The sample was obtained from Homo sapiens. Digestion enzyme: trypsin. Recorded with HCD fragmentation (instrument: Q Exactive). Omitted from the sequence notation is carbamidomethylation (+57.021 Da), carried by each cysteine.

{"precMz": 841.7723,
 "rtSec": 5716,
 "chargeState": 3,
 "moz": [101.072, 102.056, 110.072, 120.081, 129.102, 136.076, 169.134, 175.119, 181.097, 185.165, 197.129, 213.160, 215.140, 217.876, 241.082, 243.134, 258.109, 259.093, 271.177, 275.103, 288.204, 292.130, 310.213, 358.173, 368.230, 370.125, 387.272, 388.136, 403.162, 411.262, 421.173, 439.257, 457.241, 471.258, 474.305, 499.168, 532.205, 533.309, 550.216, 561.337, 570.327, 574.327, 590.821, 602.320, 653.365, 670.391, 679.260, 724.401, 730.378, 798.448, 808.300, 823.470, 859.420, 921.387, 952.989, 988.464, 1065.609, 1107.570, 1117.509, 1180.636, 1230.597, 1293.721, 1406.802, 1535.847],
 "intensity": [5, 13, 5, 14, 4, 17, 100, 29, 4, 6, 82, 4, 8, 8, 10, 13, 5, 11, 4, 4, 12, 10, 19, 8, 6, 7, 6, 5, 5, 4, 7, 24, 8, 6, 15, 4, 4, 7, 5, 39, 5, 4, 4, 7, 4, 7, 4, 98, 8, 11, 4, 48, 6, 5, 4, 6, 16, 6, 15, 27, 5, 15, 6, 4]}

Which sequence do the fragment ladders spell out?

Given a precursor m/z of 841.7723 and a charge of 3+, the neutral mass equals 2522.295 Da.

y series from the C-terminal end, starting value H2O + H+ (19.018):
y1 175.119: +156.101 = R
y2 288.204: +113.085 = L/I
y3 387.272: +99.068 = V
y4 474.305: +87.033 = S
y5 561.337: +87.032 = S
y6 724.401: +163.064 = Y
y7 823.470: +99.069 = V
y? 1065.609: +242.139 = a gap, perhaps E + L/I, or K + N
y? 1180.636: +115.027 = D
y? 1293.721: +113.085 = L/I
y? 1406.802: +113.081 = L/I
y? 1535.847: +129.045 = E
MH+ exceeds the last y ion by 987.46, corresponding to a stretch of undetermined residues

The b ions, taken from the N-terminus, build up from a proton (1.007):
b2 197.129: +196.122 = a gap, perhaps P + V
b3 310.213: +113.084 = L/I
b4 439.257: +129.044 = E
b5 602.320: +163.063 = Y
b6 730.378: +128.058 = Q
b7 859.420: +129.042 = E
b8 988.464: +129.044 = E
b9 1117.509: +129.045 = E
b10 1230.597: +113.088 = L/I

Sequence with mass gaps: [196.122 Da]LEYQEEELLD[242.139 Da]VYSSVLR. L stands for leucine or isoleucine, which have the same mass.

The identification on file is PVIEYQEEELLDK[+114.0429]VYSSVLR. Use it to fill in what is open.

196.122: PV, 196.121 by calculation
242.139: K[+114.0429], 242.138 by calculation
The peptide's calculated mass is 2522.290 Da.

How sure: high
Peak labels:
ion	m/z
y1 +R	175.119
y2 +L	288.204
y3 +V	387.272
y4 +S	474.305
y5 +S	561.337
y6 +Y	724.401
y7 +V	823.470
y8 +K[+114.0429]	1065.609
y8++	533.309
y9 +D	1180.636
y9++	590.821
y10 +L	1293.721
y11 +L	1406.802
y12 +E	1535.847
b2 +PV	197.129
b3 +I	310.213
b4 +E	439.257
b5 +Y	602.320
b6 +Q	730.378
b7 +E	859.420
b8 +E	988.464
b9 +E	1117.509
b10 +L	1230.597
y2-NH3	271.177
y15-NH3++	952.989
a2	169.134
a4	411.262
a5	574.327
int VI-CO	185.165
int VI	213.160
int IE-CO	215.140
int EE-H2O	241.082
int IE	243.134
int QE	258.109
int EE	259.093
int YQ	292.130
int DK[+114.0429]	358.173
int EEE-H2O	370.125
int EEE	388.136
int EYQ-H2O	403.162
int EYQ	421.173
int DK[+114.0429]V	457.241
int LDK[+114.0429]	471.258
int EYQE	550.216
int LDK[+114.0429]V	570.327
Q immonium	101.072
E immonium	102.056
Y immonium	136.076